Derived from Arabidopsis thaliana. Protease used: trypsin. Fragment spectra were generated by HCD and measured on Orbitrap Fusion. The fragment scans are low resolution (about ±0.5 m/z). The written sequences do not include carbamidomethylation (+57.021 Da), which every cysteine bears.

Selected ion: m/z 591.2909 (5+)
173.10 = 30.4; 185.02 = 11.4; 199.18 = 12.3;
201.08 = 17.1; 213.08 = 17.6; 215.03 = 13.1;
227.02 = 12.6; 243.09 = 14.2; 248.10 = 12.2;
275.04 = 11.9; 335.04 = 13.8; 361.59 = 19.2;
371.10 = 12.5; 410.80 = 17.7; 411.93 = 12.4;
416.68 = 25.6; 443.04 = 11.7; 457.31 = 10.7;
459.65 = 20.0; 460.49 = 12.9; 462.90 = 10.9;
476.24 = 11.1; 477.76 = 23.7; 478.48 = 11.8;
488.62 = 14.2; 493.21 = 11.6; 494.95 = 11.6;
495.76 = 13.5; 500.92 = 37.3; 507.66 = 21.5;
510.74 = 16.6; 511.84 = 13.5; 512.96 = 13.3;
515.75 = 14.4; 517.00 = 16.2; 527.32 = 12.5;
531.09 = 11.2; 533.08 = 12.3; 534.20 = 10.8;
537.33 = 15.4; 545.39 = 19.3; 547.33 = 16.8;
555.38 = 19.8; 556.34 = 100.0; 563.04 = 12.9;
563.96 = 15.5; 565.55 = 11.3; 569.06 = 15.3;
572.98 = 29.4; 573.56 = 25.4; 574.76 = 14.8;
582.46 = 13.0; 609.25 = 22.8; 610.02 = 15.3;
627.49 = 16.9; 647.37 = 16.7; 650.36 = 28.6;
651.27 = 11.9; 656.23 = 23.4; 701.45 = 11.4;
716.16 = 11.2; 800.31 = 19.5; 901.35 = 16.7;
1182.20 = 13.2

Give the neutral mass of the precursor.
2951.418 Da [(m/z − 1.00728) × 5].

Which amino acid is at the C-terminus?
K, lysine.

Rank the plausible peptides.
ISPDFFTHSVSYFIEAPLTHHDYTK, 99%

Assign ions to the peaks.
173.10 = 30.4 a2; 185.02 = 11.4 n/a; 199.18 = 12.3 n/a;
201.08 = 17.1 b2; 213.08 = 17.6 n/a; 215.03 = 13.1 n/a;
227.02 = 12.6 n/a; 243.09 = 14.2 n/a; 248.10 = 12.2 y2;
275.04 = 11.9 n/a; 335.04 = 13.8 n/a; 361.59 = 19.2 n/a;
371.10 = 12.5 n/a; 410.80 = 17.7 n/a; 411.93 = 12.4 n/a;
416.68 = 25.6 n/a; 443.04 = 11.7 n/a; 457.31 = 10.7 n/a;
459.65 = 20.0 n/a; 460.49 = 12.9 n/a; 462.90 = 10.9 n/a;
476.24 = 11.1 n/a; 477.76 = 23.7 n/a; 478.48 = 11.8 n/a;
488.62 = 14.2 n/a; 493.21 = 11.6 n/a; 494.95 = 11.6 n/a;
495.76 = 13.5 n/a; 500.92 = 37.3 n/a; 507.66 = 21.5 n/a;
510.74 = 16.6 n/a; 511.84 = 13.5 n/a; 512.96 = 13.3 n/a;
515.75 = 14.4 n/a; 517.00 = 16.2 n/a; 527.32 = 12.5 n/a;
531.09 = 11.2 n/a; 533.08 = 12.3 n/a; 534.20 = 10.8 n/a;
537.33 = 15.4 n/a; 545.39 = 19.3 n/a; 547.33 = 16.8 n/a;
555.38 = 19.8 n/a; 556.34 = 100.0 y9^2; 563.04 = 12.9 n/a;
563.96 = 15.5 n/a; 565.55 = 11.3 n/a; 569.06 = 15.3 n/a;
572.98 = 29.4 n/a; 573.56 = 25.4 n/a; 574.76 = 14.8 n/a;
582.46 = 13.0 n/a; 609.25 = 22.8 n/a; 610.02 = 15.3 n/a;
627.49 = 16.9 n/a; 647.37 = 16.7 n/a; 650.36 = 28.6 n/a;
651.27 = 11.9 n/a; 656.23 = 23.4 n/a; 701.45 = 11.4 n/a;
716.16 = 11.2 n/a; 800.31 = 19.5 y6; 901.35 = 16.7 y7;
1182.20 = 13.2 n/a